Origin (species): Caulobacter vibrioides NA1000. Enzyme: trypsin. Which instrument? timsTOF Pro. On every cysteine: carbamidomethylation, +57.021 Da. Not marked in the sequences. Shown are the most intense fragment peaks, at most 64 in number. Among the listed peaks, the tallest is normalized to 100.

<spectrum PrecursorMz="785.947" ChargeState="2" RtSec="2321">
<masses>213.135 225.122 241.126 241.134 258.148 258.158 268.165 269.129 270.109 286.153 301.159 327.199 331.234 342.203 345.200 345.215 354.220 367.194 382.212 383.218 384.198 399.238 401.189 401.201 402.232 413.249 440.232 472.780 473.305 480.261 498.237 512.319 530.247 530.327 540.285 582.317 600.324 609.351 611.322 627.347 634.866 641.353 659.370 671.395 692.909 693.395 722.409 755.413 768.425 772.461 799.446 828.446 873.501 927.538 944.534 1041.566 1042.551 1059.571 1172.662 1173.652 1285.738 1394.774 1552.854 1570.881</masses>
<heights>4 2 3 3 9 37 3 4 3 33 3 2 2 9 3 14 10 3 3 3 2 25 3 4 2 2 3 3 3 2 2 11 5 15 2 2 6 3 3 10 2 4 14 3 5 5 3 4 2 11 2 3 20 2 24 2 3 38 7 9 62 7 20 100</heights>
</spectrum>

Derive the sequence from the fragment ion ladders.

Since the precursor at m/z 785.947 has charge 2+, its neutral mass is 1569.879 Da.

For the y series, read from the C-terminus and start from water plus a proton (19.018):
y(n) 345.215: +326.197 = a gap that this step does not resolve
y(n) 473.305: +128.090 = K
y(n) 530.327: +57.022 = G
y(n) 659.370: +129.043 = E
y(n) 772.461: +113.091 = L/I
y(n) 873.501: +101.040 = T
y(n) 944.534: +71.033 = A
y(n) 1059.571: +115.037 = D
y(n) 1172.662: +113.091 = L/I
y(n) 1285.738: +113.076 = L/I
From the last y ion to the intact peptide (MH+): 285.15 = tentatively E + R, or V + W, order unknown

b-ion ladder, read starting at the N-terminus, from a single proton (1.007):
b2 286.153: +285.146 = tentatively E + R, or V + W, order unknown
b3 399.238: +113.085 = L/I
b4 512.319: +113.081 = L/I
b5 627.347: +115.028 = D
b7 799.446: +172.099 = tentatively A + T, order unknown
b9 1041.566: +242.120 = tentatively E + L/I, or K + N, or N + Q, order unknown

These singly charged ions give only part of the sequence: [gap 285.146]LLDATLEGK[gap 326.197]. L stands for leucine or isoleucine, which have the same mass.

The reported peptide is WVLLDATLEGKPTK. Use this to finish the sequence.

285.146 Da is WV, whose residues add up to 285.148.
326.197 Da is PTK, whose residues add up to 326.195.
The peptide's calculated mass is 1569.877 Da.

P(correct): 99%
Fragment ions:
a2: 258.158
b2: 286.153
y3-H2O: 327.199
internal LLD: 342.203
y3: 345.215
b3: 399.238
internal LDAT: 401.201
y9^2: 472.780
y4: 473.305
b4: 512.319
y5: 530.327
b5-H2O: 609.351
b5: 627.347
y12-NH3^2: 634.866
y6-H2O: 641.353
y6: 659.370
y13^2: 692.909
y7: 772.461
b7: 799.446
y8: 873.501
y9: 944.534
b9: 1041.566
y10-NH3: 1042.551
y10: 1059.571
y11: 1172.662
y12: 1285.738
parent: 1570.881